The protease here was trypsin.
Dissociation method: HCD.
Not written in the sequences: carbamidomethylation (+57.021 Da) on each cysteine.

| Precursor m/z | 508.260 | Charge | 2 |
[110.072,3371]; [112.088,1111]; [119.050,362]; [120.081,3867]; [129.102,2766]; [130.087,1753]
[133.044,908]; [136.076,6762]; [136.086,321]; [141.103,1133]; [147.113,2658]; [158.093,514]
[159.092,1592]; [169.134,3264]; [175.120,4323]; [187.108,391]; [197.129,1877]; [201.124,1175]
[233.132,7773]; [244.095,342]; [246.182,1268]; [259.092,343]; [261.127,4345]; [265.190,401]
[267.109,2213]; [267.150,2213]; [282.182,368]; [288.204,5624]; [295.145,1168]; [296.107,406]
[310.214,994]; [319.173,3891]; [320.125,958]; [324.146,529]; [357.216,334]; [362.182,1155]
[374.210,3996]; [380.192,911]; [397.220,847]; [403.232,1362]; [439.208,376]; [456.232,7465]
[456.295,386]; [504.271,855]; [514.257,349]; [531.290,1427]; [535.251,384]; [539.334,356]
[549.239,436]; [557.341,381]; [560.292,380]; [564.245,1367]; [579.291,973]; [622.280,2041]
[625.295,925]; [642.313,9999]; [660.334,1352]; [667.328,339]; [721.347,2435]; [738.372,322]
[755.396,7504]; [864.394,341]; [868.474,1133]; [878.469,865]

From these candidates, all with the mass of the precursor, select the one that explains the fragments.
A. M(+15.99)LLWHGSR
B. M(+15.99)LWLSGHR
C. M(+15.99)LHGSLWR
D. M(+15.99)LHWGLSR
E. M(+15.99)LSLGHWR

Which one? A, M(+15.99)LLWHGSR. Matched b and y fragment ions: 9 for A, 6 for B, 4 for C, 4 for D and 4 for E.

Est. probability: 99%
What each peak is:
ion	m/z
y1	175.120
y3	319.173
y4	456.232
y5	642.313
y6	755.396
y7	868.474
b2	261.127
b3	374.210
b4	560.292
y1-NH3	158.093
y4-NH3	439.208
y6-NH3	738.372
b2-CH4SO	197.129
b3-CH4SO	310.214
a2	233.132
WH internal	324.146
imm H	110.072
imm R-NH3	112.088
imm W	159.092